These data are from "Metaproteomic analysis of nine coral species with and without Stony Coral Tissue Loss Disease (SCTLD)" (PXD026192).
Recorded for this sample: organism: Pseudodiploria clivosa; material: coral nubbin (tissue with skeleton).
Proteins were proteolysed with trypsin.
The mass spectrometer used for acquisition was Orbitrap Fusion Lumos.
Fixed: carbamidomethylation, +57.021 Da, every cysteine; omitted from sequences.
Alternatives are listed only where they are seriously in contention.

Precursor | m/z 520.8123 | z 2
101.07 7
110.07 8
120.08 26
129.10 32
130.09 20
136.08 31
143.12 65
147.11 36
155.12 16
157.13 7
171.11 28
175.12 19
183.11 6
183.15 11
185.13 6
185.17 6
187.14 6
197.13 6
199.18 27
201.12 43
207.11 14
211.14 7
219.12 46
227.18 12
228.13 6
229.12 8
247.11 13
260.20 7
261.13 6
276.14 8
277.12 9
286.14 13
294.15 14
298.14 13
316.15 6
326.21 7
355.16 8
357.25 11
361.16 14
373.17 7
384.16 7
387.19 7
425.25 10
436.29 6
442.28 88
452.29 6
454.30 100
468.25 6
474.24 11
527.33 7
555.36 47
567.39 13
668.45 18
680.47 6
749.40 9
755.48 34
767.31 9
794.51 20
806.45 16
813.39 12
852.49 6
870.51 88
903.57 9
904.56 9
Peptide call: M[Oxidation]VNLLPPLK (high)
Modifications: oxidation on M1 | Bonds covered: 7 of 8 | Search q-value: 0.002
Fragment assignments: 129.10 = y1-H2O; 130.09 = y1-NH3; 147.11 = y1; 183.11 = b2-CH4SO; 219.12 = a2; 247.11 = b2; 260.20 = y2; 357.25 = y3; 361.16 = b3; 436.29 = y4-H2O; 454.30 = y4; 474.24 = b4; 567.39 = y5; 680.47 = y6; 794.51 = y7